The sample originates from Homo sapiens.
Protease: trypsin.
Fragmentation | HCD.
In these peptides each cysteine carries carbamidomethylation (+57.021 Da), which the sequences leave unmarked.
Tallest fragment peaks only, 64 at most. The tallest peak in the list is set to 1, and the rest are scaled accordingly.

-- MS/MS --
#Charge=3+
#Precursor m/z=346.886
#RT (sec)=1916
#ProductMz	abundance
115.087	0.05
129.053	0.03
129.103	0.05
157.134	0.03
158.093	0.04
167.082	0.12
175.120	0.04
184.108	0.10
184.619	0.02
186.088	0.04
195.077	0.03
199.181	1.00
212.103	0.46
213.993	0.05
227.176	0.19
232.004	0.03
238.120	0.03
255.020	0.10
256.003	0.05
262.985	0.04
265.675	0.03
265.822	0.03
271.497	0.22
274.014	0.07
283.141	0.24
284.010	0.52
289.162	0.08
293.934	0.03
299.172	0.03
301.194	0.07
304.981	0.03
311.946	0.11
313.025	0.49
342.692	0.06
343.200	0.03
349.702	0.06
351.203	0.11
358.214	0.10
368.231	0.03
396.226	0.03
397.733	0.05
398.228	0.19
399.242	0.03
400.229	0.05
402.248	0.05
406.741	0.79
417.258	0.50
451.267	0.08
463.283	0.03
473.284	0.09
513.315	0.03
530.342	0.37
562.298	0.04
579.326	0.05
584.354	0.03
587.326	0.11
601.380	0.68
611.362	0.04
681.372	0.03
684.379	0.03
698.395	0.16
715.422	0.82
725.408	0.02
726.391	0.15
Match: LLPNAIGRGK
Est. probability: 0.99
Mods: none | Calculated monoisotopic mass: 1037.6346 Da | Intensity explained: 68% | Cleavages seen: 6 of 9 | Protein: Sclerostin (SOST, Q9BQB4) | Position in protein: 114-123 | Organism: Homo sapiens | Observed mass: 1037.636 Da | Order not shown by the fragments: G7-K10
Fragment matches:
129.103  y1-18
158.093  int(NA-28)
184.108  int(PN-28)
186.088  int(NA)
199.181  a2
212.103  int(PN)
227.176  b2
265.675  y5^2
271.497  y8^3
283.141  int(PNA)
299.172  int(NAI)
301.194  y6^2
349.702  y7-17^2
358.214  y7^2
396.226  int(LPNA)
398.228  y8-17^2
400.229  y4-17
406.741  y8^2
417.258  y4
463.283  y9^2
513.315  y5-17
530.342  y5
584.354  y6-17
601.380  y6
698.395  y7-17
715.422  y7